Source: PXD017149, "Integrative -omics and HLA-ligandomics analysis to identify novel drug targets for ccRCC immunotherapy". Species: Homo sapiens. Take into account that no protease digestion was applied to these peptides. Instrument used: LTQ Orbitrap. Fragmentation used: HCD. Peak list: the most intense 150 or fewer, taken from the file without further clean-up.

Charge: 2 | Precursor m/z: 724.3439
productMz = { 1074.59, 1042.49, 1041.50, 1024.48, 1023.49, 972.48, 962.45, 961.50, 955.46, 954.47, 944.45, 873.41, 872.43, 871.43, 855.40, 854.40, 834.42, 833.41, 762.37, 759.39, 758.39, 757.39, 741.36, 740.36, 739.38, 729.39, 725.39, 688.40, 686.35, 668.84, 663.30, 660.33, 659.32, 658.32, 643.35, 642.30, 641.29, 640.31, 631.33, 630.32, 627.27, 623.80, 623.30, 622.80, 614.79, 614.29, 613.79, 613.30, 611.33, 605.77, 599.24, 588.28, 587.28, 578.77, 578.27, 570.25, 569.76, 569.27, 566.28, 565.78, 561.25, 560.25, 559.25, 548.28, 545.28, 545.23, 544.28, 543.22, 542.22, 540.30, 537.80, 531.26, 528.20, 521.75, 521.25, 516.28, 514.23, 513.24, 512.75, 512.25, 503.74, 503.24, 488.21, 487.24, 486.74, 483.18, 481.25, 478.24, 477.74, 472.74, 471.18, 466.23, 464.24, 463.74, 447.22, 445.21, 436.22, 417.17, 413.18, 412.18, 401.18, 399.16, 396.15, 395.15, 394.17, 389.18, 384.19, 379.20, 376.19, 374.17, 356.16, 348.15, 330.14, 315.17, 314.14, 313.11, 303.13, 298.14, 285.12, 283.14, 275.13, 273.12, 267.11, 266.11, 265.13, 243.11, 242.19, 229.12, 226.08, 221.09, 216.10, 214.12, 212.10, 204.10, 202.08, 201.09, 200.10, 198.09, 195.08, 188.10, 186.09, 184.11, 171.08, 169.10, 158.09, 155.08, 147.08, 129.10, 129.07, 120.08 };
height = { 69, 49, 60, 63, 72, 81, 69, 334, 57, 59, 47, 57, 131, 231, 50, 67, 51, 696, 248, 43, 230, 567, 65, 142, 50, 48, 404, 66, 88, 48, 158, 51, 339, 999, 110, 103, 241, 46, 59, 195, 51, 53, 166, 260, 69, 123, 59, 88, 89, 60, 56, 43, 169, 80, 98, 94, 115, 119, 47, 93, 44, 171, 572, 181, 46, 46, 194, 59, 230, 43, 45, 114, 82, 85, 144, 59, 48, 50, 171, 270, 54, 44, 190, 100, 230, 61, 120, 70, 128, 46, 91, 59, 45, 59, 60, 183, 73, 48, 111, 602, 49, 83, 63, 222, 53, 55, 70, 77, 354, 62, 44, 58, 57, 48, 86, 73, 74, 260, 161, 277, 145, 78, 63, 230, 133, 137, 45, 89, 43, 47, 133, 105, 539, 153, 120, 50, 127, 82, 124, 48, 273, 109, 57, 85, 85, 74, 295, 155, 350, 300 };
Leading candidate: NPAEFVVNTSNAGAG (confidence 99%)
Molecular formula: C61H94N18O23 | Theoretical neutral mass: 1446.6739 Da | Intensity explained: 60% | Protein match: Filamin-A (FLNA, P21333) | Location: 2446-2460 | Precursor neutral mass: 1446.673 Da | Residues the ladder does not order: N1-P2, A14-G15
Peak identities: imm. F (120.08); y2-H2O+ (129.07); y2+ (147.08); PA internal (169.10); a2+ (184.11); y3-H2O+ (186.09); NT-CO internal (188.10); b2-NH3+ (195.08); NT-H2O internal (198.09); AGA internal (200.10); AE internal (201.09); SN internal (202.08); y3+ (204.10); b2+ (212.10); VN internal (214.12); NT internal (216.10); NAG internal (243.11); b3-H2O+ (265.13); b3-NH3+ (266.11); SNA internal (273.12); y4+ (275.13); b3+ (283.14); NTS-H2O internal (285.12); PAE internal (298.14); NTS internal (303.13); NAGA internal (314.14); VNT internal (315.17); SNAG internal (330.14); AEF internal (348.15); TSNA internal (374.17); EFV internal (376.19); a4+ (384.19); y5+ (389.18); b4-H2O+ (394.17); b4-NH3+ (395.15); b4-NH3+ 13C (396.15); b4+ (412.18); b4+ 13C (413.18); NTSN internal (417.17); PAEF internal (445.21); AEFV internal (447.22); a5+ (531.26); b5-NH3+ (542.22); b5-NH3+ 13C (543.22); PAEFV internal (544.28); PAEFV internal 13C (545.28); b5+ (559.25); b5+ 13C (560.25); b5+ 13C2 (561.25); a6+ (630.32); a6+ 13C (631.33); b6-H2O+ (640.31); b6-NH3+ (641.29); b6-NH3+ 13C (642.30); PAEFVV internal (643.35); b6+ (658.32); b6+ 13C (659.32); b6+ 13C2 (660.33); a7+ (729.39); b7-H2O+ (739.38); b7-NH3+ (740.36); b7-NH3+ 13C (741.36); b7+ (757.39); b7+ 13C (758.39); b7+ 13C2 (759.39); b8-NH3+ (854.40); b8-NH3+ 13C (855.40); b8+ (871.43); b8+ 13C (872.43); b9-H2O+ (954.47); b9-H2O+ 13C (955.46); b9+ (972.48); b10-H2O+ (1041.50)